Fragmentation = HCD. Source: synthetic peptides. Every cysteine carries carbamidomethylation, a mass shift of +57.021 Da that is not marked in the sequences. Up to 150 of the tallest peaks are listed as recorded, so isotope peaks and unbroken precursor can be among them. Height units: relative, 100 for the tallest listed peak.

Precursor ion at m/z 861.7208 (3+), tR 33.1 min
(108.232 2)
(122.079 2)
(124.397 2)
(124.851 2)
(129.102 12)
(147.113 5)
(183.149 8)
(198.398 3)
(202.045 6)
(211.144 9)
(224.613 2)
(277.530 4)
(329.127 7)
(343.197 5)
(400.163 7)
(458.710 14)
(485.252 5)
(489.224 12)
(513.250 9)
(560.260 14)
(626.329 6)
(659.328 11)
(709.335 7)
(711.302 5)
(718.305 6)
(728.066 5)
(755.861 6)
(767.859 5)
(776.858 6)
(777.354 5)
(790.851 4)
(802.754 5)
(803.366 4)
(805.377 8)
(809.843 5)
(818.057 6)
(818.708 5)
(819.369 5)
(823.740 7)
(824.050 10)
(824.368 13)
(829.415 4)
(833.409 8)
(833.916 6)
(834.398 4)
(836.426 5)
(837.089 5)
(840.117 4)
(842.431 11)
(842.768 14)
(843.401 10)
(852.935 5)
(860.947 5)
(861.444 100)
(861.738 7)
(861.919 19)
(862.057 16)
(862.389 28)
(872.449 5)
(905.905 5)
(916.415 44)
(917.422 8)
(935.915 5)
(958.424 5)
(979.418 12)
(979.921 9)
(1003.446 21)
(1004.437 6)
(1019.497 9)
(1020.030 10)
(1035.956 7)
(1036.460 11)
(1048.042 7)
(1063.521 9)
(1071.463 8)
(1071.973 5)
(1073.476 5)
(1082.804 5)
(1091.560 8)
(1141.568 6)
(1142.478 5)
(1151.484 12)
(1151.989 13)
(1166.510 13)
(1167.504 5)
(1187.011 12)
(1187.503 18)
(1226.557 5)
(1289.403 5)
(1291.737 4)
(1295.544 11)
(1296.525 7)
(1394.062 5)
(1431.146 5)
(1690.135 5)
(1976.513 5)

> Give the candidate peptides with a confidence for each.
LPACALSCEASKEYSPCVAPCGR (0.99)

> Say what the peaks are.
916.415 is y8+, 1003.446 is y9+, 1187.503 is y21++ M+1, 560.260 is y5+, 458.710 is y8++, 1151.989 is y20++ M+1, 1166.510 is y10+, 489.224 is y4+, 979.418 is y17++, 1187.011 is y21++, 1151.484 is y20++, 1036.460 is y18++ M+1, 659.328 is y6+, 1295.544 is y11+, 979.921 is y17++ M+1, 513.250 is b5+, 211.144 is b2+, 1071.463 is y19++, 917.422 is y8+ M+1, 183.149 is a2+, 709.335 is b13++, 1035.956 is y18++, 400.163 is int(PACA), 329.127 is int(PAC), 626.329 is b6+, 1167.504 is y10+ M+1, 1073.476 is b10+, 485.252 is a5+, 819.369 is y7+, 1071.973 is y19++ M+1, 790.851 is b14++

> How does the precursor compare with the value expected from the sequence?
The calculated value is m/z 861.7201, and the resulting error is +0.8 ppm.